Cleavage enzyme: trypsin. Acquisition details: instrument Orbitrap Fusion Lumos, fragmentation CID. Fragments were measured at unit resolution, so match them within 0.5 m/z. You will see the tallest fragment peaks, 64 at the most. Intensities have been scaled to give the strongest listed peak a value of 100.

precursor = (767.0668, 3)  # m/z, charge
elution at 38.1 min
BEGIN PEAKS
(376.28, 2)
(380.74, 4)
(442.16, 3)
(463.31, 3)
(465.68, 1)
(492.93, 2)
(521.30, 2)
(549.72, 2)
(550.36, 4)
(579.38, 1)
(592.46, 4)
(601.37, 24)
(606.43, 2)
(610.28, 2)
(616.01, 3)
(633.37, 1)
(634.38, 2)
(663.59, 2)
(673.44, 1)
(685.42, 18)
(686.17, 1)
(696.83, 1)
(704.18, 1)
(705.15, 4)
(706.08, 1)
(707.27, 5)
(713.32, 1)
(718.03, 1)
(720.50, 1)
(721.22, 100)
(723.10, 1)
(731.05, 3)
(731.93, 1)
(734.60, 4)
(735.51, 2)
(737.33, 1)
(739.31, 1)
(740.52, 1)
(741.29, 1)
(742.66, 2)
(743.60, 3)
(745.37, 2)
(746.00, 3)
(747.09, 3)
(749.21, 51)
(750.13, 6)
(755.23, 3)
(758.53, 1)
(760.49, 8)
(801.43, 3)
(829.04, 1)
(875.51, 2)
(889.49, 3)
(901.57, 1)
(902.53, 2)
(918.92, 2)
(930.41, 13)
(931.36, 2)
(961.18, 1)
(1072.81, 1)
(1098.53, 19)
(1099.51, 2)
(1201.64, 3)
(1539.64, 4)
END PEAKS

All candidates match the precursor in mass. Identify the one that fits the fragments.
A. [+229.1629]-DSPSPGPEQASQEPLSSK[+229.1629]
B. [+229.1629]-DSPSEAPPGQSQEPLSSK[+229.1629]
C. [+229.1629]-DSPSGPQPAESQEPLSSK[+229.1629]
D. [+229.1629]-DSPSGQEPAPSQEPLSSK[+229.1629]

Choice D, [+229.1629]-DSPSGQEPAPSQEPLSSK[+229.1629]. Ion types: b and y; matched: 10 for A, 11 for B, 10 for C and 17 for D.

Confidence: 99%
Labelled peaks: 601.37 y9++; 1098.53 b9+; 685.42 y11++; 930.41 b7+; 760.49 y5+; 550.36 y3+; 380.74 y5++; 1539.64 b13+; 592.46 y9-H2O++; 1201.64 y9+; 463.31 y2+; 801.43 b6+; 889.49 y6+; 1099.51 b9+ iso1; 549.72 b9++; 376.28 y1+; 875.51 b15++; 931.36 b7+ iso1